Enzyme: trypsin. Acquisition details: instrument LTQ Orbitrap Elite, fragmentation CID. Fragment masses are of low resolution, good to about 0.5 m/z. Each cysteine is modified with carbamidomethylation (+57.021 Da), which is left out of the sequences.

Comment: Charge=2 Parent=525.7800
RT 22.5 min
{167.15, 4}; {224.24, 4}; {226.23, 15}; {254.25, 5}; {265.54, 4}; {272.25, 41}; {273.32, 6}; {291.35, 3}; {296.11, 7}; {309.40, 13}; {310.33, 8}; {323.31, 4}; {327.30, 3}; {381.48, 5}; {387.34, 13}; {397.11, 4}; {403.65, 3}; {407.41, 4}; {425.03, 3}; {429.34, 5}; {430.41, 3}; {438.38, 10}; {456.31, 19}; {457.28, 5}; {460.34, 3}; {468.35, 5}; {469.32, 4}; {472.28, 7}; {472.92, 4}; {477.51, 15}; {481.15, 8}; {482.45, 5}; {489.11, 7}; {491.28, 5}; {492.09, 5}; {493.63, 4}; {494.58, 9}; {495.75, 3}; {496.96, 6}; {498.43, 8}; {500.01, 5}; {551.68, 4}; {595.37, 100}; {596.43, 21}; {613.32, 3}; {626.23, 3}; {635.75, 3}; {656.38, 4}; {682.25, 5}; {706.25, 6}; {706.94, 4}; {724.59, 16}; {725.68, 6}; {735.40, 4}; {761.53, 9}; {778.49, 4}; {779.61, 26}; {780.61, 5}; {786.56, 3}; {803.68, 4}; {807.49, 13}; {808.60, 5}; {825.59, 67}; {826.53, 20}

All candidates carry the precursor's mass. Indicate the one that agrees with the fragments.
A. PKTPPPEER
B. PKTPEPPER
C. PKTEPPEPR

Answer: C
In terms of matched b and y ions, the counts are 8 for A, 7 for B and 11 for C.

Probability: 0.99
Assigned peaks: 272.25 y2 +PR; 498.43 y4 +PE; 595.37 y5 +P; 724.59 y6 +E; 825.59 y7 +T; 477.51 y8^2+ +K; 226.23 b2 +PK; 327.30 b3 +T; 456.31 b4 +E; 779.61 b7 +PPE; 254.25 y2-H2O; 807.49 y7-H2O; 309.40 b3-H2O; 438.38 b4-H2O; 761.53 b7-H2O; 457.28 b4 M+1; 596.43 y5 M+1; 725.68 y6 M+1; 780.61 b7 M+1; 826.53 y7 M+1